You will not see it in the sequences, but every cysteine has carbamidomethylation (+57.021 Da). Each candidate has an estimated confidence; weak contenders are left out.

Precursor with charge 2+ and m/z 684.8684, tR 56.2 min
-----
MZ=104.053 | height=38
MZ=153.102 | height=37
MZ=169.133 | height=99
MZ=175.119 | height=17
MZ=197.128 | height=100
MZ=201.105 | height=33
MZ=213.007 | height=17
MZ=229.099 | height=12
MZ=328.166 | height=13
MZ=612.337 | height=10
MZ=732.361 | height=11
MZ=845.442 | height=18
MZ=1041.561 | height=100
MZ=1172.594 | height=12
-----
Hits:
1. VPMPVIQQETAR 90%
Modified residues: none
Monoisotopic mass: 1367.7231 Da
Precursor mass error: -0.6 ppm
Share of listed intensity explained: 88%
Cleavages seen: 5 of 11
Measured neutral mass: 1367.722 Da
Order not shown by the fragments: V1-P2, P4-V5, Q7-A11
Fragment annotation: 1041.561: y9 | 197.128: b2 | 169.133: a2 | 104.053: imm. M | 201.105: PM-CO internal | 845.442: y7 | 175.119: y1 | 328.166: b3 | 1172.594: y10 | 229.099: PM internal | 732.361: y6

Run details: organism=Microbacterium sp. LEw-1055. Digestion enzyme: trypsin. Instrument used: Q Exactive HF.